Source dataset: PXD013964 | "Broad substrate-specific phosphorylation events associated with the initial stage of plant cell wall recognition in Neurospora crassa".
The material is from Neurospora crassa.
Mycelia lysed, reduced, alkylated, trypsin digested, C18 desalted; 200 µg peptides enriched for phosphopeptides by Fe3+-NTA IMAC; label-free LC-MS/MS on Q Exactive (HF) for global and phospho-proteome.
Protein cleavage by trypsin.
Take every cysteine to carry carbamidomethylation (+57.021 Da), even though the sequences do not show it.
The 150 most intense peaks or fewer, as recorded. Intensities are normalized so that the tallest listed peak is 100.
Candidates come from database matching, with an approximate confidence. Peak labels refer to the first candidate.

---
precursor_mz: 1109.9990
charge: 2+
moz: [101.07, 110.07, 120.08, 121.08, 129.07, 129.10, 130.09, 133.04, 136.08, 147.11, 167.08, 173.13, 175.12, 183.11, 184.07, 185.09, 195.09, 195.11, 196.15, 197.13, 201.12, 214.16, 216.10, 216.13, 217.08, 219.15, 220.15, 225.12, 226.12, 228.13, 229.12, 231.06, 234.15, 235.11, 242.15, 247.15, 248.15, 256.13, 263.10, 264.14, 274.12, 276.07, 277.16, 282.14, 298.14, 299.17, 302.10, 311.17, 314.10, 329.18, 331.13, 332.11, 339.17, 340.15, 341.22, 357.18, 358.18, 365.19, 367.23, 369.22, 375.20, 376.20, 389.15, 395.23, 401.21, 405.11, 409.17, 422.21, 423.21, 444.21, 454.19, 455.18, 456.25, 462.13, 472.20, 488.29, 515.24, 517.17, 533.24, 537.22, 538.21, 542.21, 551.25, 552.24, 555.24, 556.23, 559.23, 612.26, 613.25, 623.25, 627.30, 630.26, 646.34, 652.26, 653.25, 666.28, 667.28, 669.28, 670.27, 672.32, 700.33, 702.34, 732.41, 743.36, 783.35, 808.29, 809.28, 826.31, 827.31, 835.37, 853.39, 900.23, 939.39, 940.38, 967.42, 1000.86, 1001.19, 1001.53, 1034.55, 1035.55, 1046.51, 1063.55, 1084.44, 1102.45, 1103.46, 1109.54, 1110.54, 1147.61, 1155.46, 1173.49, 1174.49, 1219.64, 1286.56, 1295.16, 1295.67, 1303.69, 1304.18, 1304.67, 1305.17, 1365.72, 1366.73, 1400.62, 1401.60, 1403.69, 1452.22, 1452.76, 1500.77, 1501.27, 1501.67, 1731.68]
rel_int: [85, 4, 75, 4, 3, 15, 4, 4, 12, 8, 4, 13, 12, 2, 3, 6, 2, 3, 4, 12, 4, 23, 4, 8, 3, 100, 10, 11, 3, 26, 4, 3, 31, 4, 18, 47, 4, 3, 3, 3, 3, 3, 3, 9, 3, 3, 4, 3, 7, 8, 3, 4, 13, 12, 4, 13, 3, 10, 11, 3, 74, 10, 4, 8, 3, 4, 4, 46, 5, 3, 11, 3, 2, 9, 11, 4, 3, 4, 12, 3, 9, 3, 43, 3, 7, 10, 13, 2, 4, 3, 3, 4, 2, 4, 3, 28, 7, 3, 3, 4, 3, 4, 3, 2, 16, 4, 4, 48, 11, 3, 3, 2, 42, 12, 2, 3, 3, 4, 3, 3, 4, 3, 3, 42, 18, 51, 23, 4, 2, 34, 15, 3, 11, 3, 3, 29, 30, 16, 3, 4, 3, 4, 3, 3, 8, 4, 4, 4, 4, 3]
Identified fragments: 147.11: y1; 234.15: y2; 365.19: y3; 422.21: y4; 551.25: y5; 666.28: y6; 826.31: y7; 939.39: y8; 1102.45: y9; 1173.49: y10; 1400.62: y12; 1501.67: y13; 247.15: b2; 375.20: b3; 488.29: b4; 1046.51: b9; 129.10: y1-H2O; 130.09: y1-NH3; 216.13: y2-H2O; 533.24: y5-H2O; 808.29: y7-H2O; 809.28: y7-NH3; 1084.44: y9-H2O; 700.33: b6-H2O; 219.15: a2; 201.12: internal LD-CO; 214.16: internal QL-CO; 216.10: internal TN; 217.08: internal DT; 228.13: internal VQ; 229.12: internal LD; 231.06: internal DD; 235.11: internal AY; 242.15: internal QL; 274.12: internal LC; 276.07: internal CD; 277.16: internal YL; 299.17: internal NLA; 302.10: internal DEG; 311.17: internal TNL-H2O; 314.10: internal DDT-H2O; 329.18: internal TNL; 331.13: internal DTN; 332.11: internal DDT; 341.22: internal VQL; 357.18: internal QLD; 405.11: internal CDE; 444.21: internal DTNL; 462.13: internal CDEG; 472.20: internal QLDD; 101.07: Imm-Q; 120.08: Imm-F; 133.04: Imm-C(cam); 136.08: Imm-Y; 121.08: Imm-F M+1; 220.15: a2 M+1; 248.15: b2 M+1; 358.18: internal QLD M+1; 376.20: b3 M+1; 423.21: y4 M+1; 667.28: y6 M+1; 827.31: y7 M+1; 1103.46: y9 M+1; 1174.49: y10 M+1
Best hit: FVQLDDTNLAYLCDEGMSK
Match confidence: very high
Modified residues: only the fixed ones
Chemical formula: C95H147N23O34S2
Calculated mass: 2217.9922 Da
Intensity explained: 66%
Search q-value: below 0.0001
Organism: Neurospora crassa